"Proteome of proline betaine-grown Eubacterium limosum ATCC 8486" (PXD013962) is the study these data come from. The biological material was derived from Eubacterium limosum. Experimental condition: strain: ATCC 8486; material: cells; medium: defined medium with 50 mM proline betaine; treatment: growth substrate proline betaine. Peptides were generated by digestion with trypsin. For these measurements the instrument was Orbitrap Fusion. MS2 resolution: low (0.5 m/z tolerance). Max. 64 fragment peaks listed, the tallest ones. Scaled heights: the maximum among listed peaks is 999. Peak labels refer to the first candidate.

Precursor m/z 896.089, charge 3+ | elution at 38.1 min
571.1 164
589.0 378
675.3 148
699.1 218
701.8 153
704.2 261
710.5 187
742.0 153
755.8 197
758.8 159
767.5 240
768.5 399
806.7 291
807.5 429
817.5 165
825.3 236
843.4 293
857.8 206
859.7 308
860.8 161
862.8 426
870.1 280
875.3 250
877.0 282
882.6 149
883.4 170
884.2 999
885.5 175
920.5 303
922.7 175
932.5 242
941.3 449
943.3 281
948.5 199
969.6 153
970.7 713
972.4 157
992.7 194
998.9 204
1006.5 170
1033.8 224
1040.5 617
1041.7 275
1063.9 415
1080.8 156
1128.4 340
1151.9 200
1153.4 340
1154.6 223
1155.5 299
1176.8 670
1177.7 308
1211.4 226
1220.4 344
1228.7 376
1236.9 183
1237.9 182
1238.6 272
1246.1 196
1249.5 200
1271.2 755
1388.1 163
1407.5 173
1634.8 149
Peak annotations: 768.5 -> y6, 882.6 -> y7, 969.6 -> y8, 1040.5 -> y9, 1153.4 -> y10, 884.2 -> y16++, 941.3 -> y17++, 1006.5 -> y18++, 675.3 -> b6, 920.5 -> b8, 767.5 -> b14++, 859.7 -> b16++, 1220.4 -> b22++
Matches:
1) FTLEAIMNPDNASEIASNYEDITK [good]
PTMs: none
Calculated mass: 2685.2480 Da
Matched intensity: 26%
Bond coverage: 9 of 23
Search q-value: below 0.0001